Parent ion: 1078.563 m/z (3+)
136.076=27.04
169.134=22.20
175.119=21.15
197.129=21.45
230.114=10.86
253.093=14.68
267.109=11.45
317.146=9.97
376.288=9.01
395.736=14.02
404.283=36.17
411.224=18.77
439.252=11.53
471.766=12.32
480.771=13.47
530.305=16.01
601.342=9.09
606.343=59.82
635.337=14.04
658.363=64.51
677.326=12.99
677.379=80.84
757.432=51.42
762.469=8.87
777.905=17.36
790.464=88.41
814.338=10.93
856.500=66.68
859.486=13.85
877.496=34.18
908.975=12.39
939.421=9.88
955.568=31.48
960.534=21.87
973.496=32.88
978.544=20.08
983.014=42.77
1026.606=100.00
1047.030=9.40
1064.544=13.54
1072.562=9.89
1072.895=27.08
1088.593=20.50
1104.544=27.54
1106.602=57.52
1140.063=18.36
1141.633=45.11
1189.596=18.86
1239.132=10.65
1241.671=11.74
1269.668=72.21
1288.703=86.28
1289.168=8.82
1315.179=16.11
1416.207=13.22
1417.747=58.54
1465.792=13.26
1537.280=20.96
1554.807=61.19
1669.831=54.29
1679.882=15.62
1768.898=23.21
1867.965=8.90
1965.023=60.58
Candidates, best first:
1) [TMTpro]-VSDAISTQYPVVDHEFDAVVVGAGGAGLR (confidence 99%)
Modifications: a TMTpro tag on the N-terminus; Molecular formula: C137[13C]7H226N36[15N]2O46; Intensity explained: 92%; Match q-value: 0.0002; From protein: Succinate dehydrogenase [ubiquinone] flavoprotein subunit, mitochondrial (Sdha, Q8K2B3); Observed mass: 3232.667 Da; Order not shown by the fragments: S2-D3, G24-L28
Ions assigned: {"y1 +R": 175.119, "y6": 530.305, "y7 +A": 601.342, "y8 +G": 658.363, "y9 +V": 757.432, "y10 +V": 856.500, "y11 +V": 955.568, "y12 +A": 1026.606, "y13 +D": 1141.633, "y14 +F": 1288.703, "y15 +E": 1417.747, "y16 +H": 1554.807, "y16²⁺": 777.905, "y17 +D": 1669.831, "y18 +V": 1768.898, "y19 +V": 1867.965, "y20 +P": 1965.023, "y20²⁺": 983.014, "y21²⁺ +Y": 1064.544, "b1 +[TMTpro]-V": 404.283, "b3 +SD": 606.343, "b4 +A": 677.379, "b5 +I": 790.464, "b6 +S": 877.496, "b7 +T": 978.544, "b8 +Q": 1106.602, "b9 +Y": 1269.668, "b11 +PV": 1465.792, "b13 +VD": 1679.882, "b14²⁺ +H": 908.975, "b15²⁺ +E": 973.496, "b16²⁺ +F": 1047.030, "b17²⁺ +D": 1104.544, "b18²⁺ +A": 1140.063, "b19²⁺ +V": 1189.596, "b20²⁺ +V": 1239.132, "b6-H2O": 859.486, "b7-H2O": 960.534, "b8-H2O": 1088.593, "a1": 376.288, "a5": 762.469, "a9": 1241.671, "prec-H2O³⁺": 1072.562, "prec-NH3³⁺": 1072.895, "PV-CO internal": 169.134, "PV internal": 197.129, "TQ internal": 230.114, "DH internal": 253.093, "HE internal": 267.109, "STQ internal": 317.146, "PVVD internal": 411.224, "PVVDHE internal": 677.326, "imm Y": 136.076}

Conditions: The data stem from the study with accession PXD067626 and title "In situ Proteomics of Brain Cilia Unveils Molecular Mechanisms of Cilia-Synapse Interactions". Species sampled: Mus musculus. Experimental condition: extract: streptavidin-enriched biotinylated proteins; fraction: fraction 6. Enzyme: trypsin. Spectra were acquired by HCD fragmentation.